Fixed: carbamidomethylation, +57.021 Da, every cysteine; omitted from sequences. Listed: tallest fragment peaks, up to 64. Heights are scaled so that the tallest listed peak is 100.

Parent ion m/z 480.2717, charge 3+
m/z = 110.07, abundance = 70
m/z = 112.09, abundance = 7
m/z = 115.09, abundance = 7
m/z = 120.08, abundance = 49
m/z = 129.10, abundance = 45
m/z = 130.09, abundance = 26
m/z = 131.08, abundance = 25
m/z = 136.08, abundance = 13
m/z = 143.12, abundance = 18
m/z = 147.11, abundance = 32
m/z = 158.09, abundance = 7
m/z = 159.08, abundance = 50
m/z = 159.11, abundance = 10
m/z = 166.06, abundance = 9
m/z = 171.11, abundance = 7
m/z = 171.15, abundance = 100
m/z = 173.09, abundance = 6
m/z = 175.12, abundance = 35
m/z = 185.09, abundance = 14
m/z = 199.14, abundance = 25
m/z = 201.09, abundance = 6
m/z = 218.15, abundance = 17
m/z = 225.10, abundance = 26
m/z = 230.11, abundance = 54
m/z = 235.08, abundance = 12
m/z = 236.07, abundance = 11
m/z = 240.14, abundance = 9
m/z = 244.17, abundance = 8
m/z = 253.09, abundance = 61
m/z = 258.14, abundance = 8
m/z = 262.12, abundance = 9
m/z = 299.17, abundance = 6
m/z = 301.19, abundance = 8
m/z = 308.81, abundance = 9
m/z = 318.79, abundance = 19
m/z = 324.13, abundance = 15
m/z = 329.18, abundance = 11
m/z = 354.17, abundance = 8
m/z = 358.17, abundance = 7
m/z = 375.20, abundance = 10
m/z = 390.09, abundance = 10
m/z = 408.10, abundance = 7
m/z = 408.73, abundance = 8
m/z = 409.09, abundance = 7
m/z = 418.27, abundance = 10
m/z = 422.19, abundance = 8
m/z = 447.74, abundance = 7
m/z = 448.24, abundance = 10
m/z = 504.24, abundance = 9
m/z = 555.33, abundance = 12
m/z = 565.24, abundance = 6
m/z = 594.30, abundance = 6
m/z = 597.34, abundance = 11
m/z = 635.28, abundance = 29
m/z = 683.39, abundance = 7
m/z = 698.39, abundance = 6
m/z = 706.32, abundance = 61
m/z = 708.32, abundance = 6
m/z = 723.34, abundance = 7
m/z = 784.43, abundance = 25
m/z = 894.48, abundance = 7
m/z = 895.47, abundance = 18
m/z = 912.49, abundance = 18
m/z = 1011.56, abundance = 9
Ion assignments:
| m/z | ion |
|---|---|
| 147.11 | y1 |
| 218.15 | y2 |
| 418.27 | y4 |
| 555.33 | y5 |
| 683.39 | y6 |
| 784.43 | y7 |
| 912.49 | y8 |
| 1011.56 | y9 |
| 199.14 | b2 |
| 129.10 | y1-H2O |
| 130.09 | y1-NH3 |
| 894.48 | y8-H2O |
| 895.47 | y8-NH3 |
| 447.74 | y8-H2O++ |
| 448.24 | y8-NH3++ |
| 171.15 | a2 |
| 230.11 | internal-SAA |
| 240.14 | internal-VSA-H2O |
| 258.14 | internal-VSA |
| 299.17 | internal-AVQ |
| 329.18 | internal-VQT |
| 358.17 | internal-QTQ |
| 110.07 | imm H |
Best hit: VVSAAVQTQHSIAK
Estimated probability: 99%
Mods: none
Chemical formula: C62H107N19O20
Calculated monoisotopic mass: 1437.7940 Da
Error: -0.5 ppm
Share of listed intensity explained: 45%
Bond coverage: 9 of 13
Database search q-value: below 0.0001
Protein's organism: Oryctolagus cuniculus
Measured neutral mass: 1437.793 Da
Order not fixed by the main ion series: S3-A5, S11-I12

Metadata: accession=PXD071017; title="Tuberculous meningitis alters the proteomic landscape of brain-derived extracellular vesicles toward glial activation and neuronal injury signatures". The biological source of the sample is Oryctolagus cuniculus. Sample details: material: brain-derived extracellular vesicles. Peptides were generated by digestion with trypsin. Instrument | Orbitrap Exploris 240.